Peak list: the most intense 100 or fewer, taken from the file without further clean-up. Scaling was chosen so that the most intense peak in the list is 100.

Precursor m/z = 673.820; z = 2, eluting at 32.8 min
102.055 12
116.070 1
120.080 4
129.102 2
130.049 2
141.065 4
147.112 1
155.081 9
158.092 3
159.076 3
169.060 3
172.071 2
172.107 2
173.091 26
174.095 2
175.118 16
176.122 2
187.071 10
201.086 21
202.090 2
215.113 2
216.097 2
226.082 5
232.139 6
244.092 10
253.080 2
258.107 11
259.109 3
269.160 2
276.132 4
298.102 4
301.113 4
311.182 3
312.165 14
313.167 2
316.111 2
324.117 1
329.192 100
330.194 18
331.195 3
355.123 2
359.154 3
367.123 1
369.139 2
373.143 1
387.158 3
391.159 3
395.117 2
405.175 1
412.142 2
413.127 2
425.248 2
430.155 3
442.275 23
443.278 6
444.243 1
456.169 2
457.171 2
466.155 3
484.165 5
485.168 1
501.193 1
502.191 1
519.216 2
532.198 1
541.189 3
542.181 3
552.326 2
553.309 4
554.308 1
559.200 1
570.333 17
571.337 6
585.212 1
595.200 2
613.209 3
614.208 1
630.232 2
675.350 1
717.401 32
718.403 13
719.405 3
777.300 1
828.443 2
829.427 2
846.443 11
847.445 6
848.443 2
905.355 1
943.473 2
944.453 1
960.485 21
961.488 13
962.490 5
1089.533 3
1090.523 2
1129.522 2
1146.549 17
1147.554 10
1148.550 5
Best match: AEGENEFQIPGR (very strong)
Modified residues: none; Molecular formula: C57H87N17O21; Theoretical neutral mass: 1345.6262 Da; Intensity explained: 88%; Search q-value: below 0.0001; Protein: Spartin (SPART, A0A8C0S5V0); Species: Canis lupus; Measured neutral mass: 1345.625 Da; Residues the ladder does not order: A1-E2
Fragment ions: y1+ 175.12 | y2+ 232.14 | y3+ 329.19 | y4+ 442.28 | y5+ 570.33 | y6+ 717.40 | y7+ 846.44 | y8+ 960.49 | y9+ 1089.53 | y10+ 1146.55 | b2+ 201.09 | b3+ 258.11 | b5+ 501.19 | b6+ 630.23 | b7+ 777.30 | b8+ 905.36 | y1-NH3+ 158.09 | y2-NH3+ 215.11 | y3-H2O+ 311.18 | y3-NH3+ 312.17 | y4-NH3+ 425.25 | y5-NH3+ 553.31 | y10-NH3+ 1129.52 | b4-H2O+ 369.14 | b5-NH3+ 484.17 | b6-NH3+ 613.21 | a2+ 173.09 | int(PG) 155.08 | int(EG-CO) 159.08 | int(EG-H2O) 169.06 | int(EG) 187.07 | int(EN-CO) 216.10 | int(EN-H2O) 226.08 | int(EN) 244.09 | int(FQ) 276.13 | int(EGE-H2O) 298.10 | int(GEN) 301.11 | int(EGE) 316.11 | int(NEF) 391.16 | int(EFQ) 405.18 | int(EGEN) 430.16 | int(NEFQ) 519.22 | imm E 102.06 | imm F 120.08 | a2+ isotope 174.10 | y1+ isotope 176.12 | b2+ isotope 202.09 | b3+ isotope 259.11 | y3-NH3+ isotope 313.17 | y3+ isotope 330.19 | y3+ 2nd isotope 331.20 | y4+ isotope 443.28 | b5-NH3+ isotope 485.17 | y5-NH3+ isotope 554.31 | y5+ isotope 571.34 | b6-NH3+ isotope 614.21 | y6+ isotope 718.40 | y6+ 2nd isotope 719.41 | y7+ isotope 847.45 | y7+ 2nd isotope 848.44 | y8+ isotope 961.49 | y8+ 2nd isotope 962.49 | y10+ isotope 1147.55 | y10+ 2nd isotope 1148.55

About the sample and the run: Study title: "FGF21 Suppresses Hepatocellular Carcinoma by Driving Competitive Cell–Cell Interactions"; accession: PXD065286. Organism of origin: Canis lupus familiaris. Sample conditions: strain: MDCK; material: cells; genotype: FLAG-tagged ASK1 stable expression with tetracycline-inducible Scrib shRNA; extract: biotin switch, anti-FLAG immunoprecipitation of ASK1, trypsin digest. Enzyme used for proteolysis: trypsin. Recorded on Q Exactive.